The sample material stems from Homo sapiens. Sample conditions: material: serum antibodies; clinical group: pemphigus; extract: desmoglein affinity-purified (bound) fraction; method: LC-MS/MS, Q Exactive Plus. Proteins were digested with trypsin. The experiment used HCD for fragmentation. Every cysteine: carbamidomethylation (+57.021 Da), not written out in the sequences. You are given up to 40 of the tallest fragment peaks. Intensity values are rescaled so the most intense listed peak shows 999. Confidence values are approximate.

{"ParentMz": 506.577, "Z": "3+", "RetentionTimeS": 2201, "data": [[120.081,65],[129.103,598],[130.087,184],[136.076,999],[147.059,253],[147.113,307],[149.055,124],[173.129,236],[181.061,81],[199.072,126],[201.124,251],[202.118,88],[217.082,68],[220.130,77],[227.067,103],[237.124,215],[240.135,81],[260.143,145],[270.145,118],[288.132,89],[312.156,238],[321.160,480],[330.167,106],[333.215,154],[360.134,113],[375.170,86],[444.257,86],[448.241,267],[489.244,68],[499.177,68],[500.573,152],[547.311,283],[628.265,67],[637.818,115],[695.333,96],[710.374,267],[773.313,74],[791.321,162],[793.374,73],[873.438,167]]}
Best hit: QDGSEKYYVDSVK
Reliability: confident, 99%
Not ruled out: none
PTMs: none | Formula: C66H100N16O25 | Share of listed intensity explained: 57% | Taxon: Homo sapiens
Peak annotations: imm. Y (136.08), y1-H2O (129.10), y1 (147.11), y5 (547.31), y6 (710.37), y4 (448.24), y1-NH3 (130.09), y7 (873.44), b7-NH3 (791.32), y3 (333.22), parent-H2O^3 (500.57), int(SE-H2O) (199.07), y11^2 (637.82), b2-NH3 (227.07), y12^2 (695.33), int(SE) (217.08), b5-H2O (499.18), b6-NH3 (628.27)